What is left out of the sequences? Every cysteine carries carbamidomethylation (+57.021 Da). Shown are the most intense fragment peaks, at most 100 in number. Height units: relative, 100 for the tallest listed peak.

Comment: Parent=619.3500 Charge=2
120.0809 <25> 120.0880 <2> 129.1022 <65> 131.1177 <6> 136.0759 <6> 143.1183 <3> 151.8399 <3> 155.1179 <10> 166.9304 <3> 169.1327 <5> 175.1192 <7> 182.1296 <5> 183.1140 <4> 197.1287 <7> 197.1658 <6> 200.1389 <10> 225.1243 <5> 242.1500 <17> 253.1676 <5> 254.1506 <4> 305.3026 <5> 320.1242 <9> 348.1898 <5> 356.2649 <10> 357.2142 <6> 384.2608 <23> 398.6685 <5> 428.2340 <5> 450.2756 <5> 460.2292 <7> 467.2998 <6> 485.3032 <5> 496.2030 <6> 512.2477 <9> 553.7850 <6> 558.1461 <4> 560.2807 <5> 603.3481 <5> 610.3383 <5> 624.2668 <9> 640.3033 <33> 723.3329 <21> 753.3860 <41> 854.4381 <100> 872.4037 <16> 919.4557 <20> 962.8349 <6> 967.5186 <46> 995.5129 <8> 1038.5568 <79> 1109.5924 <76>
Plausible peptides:
1. KAAITIQSSYR, 99%
Elemental formula: C54H92N16O17
Theoretical neutral mass: 1236.6826 Da
Backbone bonds with an ion: 8 of 10
Protein match: Abnormal spindle-like microcephaly-associated protein (ASPM, Q8IZT6)
Location: 2459-2469
Neutral mass: 1236.685 Da
Interpreted peaks: [(175.1192, "y1"), (512.2477, "y4"), (640.3033, "y5"), (753.3860, "y6"), (854.4381, "y7"), (967.5186, "y8"), (1038.5568, "y9"), (1109.5924, "y10"), (200.1389, "b2"), (384.2608, "b4"), (485.3032, "b5"), (182.1296, "b2-18"), (183.1140, "b2-17"), (253.1676, "b3-18"), (254.1506, "b3-17"), (467.2998, "b5-18"), (356.2649, "a4"), (610.3383, "prec-18^2+"), (242.1500, "int IQ"), (357.2142, "int AAIT"), (136.0759, "immonium Y")]

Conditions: Sample origin: Homo sapiens. The peptides result from digestion with trypsin. Ions fragmented via HCD.